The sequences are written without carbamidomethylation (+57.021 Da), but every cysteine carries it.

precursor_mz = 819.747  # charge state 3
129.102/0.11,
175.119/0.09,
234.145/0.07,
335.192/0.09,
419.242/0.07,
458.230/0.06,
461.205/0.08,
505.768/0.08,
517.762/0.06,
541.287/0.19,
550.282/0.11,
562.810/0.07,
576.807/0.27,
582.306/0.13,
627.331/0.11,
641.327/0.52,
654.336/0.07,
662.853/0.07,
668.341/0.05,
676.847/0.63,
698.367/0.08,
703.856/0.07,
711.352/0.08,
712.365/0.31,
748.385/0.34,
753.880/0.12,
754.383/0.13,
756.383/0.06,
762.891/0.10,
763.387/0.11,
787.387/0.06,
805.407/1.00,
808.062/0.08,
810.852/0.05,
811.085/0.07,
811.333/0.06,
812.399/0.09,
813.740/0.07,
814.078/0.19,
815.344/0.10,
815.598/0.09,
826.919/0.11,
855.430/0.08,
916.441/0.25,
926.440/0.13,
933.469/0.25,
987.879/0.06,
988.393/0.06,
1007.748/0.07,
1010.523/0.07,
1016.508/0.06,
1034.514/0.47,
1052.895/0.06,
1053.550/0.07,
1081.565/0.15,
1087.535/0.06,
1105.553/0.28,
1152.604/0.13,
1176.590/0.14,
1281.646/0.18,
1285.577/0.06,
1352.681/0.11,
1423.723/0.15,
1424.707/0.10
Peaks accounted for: 129.102 (y1-H2O), 234.145 (y2), 335.192 (y3), 458.230 (y9-H2O 2+), 505.768 (b8 2+), 517.762 (y10 2+), 541.287 (b9 2+), 550.282 (y5), 576.807 (b10 2+), 641.327 (b11 2+), 676.847 (b12 2+), 703.856 (b13-NH3 2+), 712.365 (b13 2+), 748.385 (y7), 753.880 (b14-H2O 2+), 754.383 (b14-H2O 2+ iso1), 762.891 (b14 2+), 763.387 (b14 2+ iso1), 805.407 (y8), 813.740 (precursor-H2O 3+), 814.078 (precursor-NH3 3+), 826.919 (b15 2+), 855.430 (b16 2+), 916.441 (y9-NH3), 933.469 (y9), 1010.523 (b8), 1016.508 (y10-H2O), 1034.514 (y10), 1081.565 (b9), 1087.535 (y11-H2O), 1105.553 (y11), 1152.604 (b10), 1176.590 (y12), 1281.646 (b11), 1352.681 (b12), 1423.723 (b13)
Putative IDs:
  KIERPEQEAAEAATQGPTSQTSK	confident
Modifications: none
Calculated monoisotopic mass: 2456.2143 Da
Explained intensity: 76%
Cleavages seen: 12 of 22
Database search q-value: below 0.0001
Protein: RNA helicase (TGME49_221660, S8GJH3)
Residues: 292-314
Organism: Toxoplasma gondii
Neutral mass: 2456.219 Da

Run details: The specimen is from Toxoplasma gondii ME49. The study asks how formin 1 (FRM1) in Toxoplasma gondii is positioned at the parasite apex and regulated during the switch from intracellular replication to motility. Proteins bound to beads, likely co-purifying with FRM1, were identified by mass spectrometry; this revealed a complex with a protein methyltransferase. Experimental condition: strain: ME49; extract: in-gel tryptic digest. The peptides result from digestion with trypsin. Note that the instrument was Orbitrap Eclipse.